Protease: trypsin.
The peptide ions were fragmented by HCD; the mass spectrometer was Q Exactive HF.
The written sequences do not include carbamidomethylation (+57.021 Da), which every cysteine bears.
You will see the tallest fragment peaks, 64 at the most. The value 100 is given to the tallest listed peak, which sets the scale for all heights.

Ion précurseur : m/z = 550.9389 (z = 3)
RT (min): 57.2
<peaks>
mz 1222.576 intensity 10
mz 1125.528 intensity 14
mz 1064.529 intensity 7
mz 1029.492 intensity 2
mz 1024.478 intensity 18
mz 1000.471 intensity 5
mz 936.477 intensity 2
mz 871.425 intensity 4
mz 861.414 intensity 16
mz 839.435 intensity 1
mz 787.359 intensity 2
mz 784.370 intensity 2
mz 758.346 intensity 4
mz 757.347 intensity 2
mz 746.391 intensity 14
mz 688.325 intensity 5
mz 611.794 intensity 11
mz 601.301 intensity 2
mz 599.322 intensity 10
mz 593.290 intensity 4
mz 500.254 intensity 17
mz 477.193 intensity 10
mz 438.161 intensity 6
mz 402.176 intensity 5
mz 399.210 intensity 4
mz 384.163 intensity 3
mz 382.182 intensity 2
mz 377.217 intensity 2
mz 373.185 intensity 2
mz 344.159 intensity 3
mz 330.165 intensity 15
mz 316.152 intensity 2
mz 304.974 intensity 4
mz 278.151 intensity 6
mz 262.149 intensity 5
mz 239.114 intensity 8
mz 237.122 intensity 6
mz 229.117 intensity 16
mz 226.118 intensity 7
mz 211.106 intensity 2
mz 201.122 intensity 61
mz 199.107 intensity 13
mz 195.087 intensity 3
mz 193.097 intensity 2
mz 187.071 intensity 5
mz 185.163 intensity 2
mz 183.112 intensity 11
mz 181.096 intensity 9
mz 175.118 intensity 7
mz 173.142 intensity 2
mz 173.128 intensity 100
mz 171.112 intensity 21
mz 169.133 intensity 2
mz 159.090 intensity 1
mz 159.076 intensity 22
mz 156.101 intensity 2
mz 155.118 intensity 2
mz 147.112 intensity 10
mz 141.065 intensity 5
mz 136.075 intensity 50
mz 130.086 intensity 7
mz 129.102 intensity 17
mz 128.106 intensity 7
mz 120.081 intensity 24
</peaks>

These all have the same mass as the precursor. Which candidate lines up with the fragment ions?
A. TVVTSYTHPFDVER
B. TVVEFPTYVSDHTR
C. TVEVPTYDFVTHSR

Chosen: C (TVEVPTYDFVTHSR).

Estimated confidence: confident, 99%
Annotation: 173.128 (a2); 201.122 (b2); 136.075 (Y immonium); 120.081 (F immonium); 171.112 (int. PT-CO); 1024.478 (y8); 500.254 (y4); 229.117 (int. VE); 861.414 (y7); 330.165 (b3); 746.391 (y6); 1125.528 (y9); 199.107 (int. PT); 611.794 (y10 2+); 183.112 (b2-H2O); 477.193 (int. PTYD); 1222.576 (y10); 599.322 (y5); 181.096 (int. PT-H2O); 239.114 (int. TH); 175.118 (y1); 262.149 (y2); 399.210 (y3); 382.182 (y3-NH3); 211.106 (int. VE-H2O)